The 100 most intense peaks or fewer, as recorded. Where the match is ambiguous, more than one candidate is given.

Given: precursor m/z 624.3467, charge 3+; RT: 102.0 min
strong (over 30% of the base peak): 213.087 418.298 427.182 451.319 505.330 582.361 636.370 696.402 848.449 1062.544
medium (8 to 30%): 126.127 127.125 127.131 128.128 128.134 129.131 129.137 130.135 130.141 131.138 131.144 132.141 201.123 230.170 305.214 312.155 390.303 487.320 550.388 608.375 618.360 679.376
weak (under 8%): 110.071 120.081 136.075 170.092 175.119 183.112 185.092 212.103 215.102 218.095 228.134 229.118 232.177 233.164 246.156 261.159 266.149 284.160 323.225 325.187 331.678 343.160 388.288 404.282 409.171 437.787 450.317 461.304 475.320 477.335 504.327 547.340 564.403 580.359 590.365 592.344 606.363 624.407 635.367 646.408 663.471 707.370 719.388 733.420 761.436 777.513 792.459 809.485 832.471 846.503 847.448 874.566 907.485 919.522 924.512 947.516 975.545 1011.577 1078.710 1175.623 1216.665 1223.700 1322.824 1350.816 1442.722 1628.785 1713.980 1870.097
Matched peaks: {"451.319": "y1", "582.361": "y2", "696.402": "y3", "809.485": "y4", "924.512": "y5", "418.298": "b1", "505.330": "b2", "636.370": "b3", "733.420": "b4", "848.449": "b5", "947.516": "b6", "1062.544": "b7", "1175.623": "b8", "679.376": "y3-NH3", "792.459": "y4-NH3", "907.485": "y5-NH3", "487.320": "b2-H2O", "618.360": "b3-H2O", "390.303": "a1", "477.335": "a2", "608.375": "a3", "919.522": "a6", "185.092": "internal PD-CO", "201.123": "internal DL-CO", "213.087": "internal PD", "215.102": "internal DV", "228.134": "internal LN", "229.118": "internal DL", "312.155": "internal PDV", "343.160": "internal DLN", "427.182": "internal PDVD", "305.214": "tag ion", "126.127": "reporter ion", "127.125": "reporter ion", "127.131": "reporter ion", "128.128": "reporter ion", "128.134": "reporter ion", "129.131": "reporter ion", "129.137": "reporter ion", "130.135": "reporter ion", "130.141": "reporter ion", "131.138": "reporter ion", "131.144": "reporter ion", "132.141": "reporter ion"}
Assignment: [TMTpro]-ISMPDVDLNMK[TMTpro]
How sure: 0.99
Monoisotopic mass: 1870.0189 Da
Mass error: -0.4 ppm
Protein: AHNAK nucleoprotein (Ahnak, E9Q616)
Location: 1194-1204
Species: Mus musculus
Observed mass: 1870.018 Da
Order not fixed by the main ion series: none

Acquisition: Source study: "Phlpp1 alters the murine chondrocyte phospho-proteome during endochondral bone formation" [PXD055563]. Organism: Mus musculus. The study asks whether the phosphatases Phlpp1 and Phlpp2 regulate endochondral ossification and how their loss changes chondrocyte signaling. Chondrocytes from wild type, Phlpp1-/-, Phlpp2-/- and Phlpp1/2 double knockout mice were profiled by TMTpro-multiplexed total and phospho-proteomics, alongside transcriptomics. Experimental condition: material: chondrocytes; extract: total protein (unenriched); fraction: 10. The proteins underwent trypsin digestion. Acquisition was done on Orbitrap Fusion Lumos.